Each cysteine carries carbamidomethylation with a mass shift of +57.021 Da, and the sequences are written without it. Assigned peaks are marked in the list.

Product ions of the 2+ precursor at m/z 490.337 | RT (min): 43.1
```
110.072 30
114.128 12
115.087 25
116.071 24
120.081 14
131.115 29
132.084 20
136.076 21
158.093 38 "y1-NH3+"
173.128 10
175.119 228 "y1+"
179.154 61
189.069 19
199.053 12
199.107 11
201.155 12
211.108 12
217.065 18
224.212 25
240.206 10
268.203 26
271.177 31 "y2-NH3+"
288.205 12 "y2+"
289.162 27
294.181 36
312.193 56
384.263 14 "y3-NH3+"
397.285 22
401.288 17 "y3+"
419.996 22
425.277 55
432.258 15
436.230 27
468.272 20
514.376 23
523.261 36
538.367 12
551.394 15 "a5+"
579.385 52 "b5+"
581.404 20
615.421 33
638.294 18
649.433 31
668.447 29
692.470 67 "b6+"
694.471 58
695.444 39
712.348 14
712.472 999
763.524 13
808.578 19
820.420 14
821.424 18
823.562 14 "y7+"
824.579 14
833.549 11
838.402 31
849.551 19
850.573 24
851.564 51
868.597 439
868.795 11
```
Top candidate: [+28.0313]-QLPLVLLR
Posterior probability: 0.90
Modified residues: dimethylation on the N-terminus; Theoretical neutral mass: 978.6590 Da; Share of listed intensity explained: 16%; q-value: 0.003; Neutral mass: 978.659 Da; Order taken from the database: L2-V5

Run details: This one is from Mus musculus. Experimental condition: strain: C57BL/6; material: primary cortical neurons (embryonic, 7 days in vitro); medium: neurobasal medium with B27; extract: N-terminal peptide enrichment (TAILS); fraction: fraction 2. Peptides were generated by digestion with trypsin. Mass spectrometer: LTQ Orbitrap. Fragmentation method: HCD.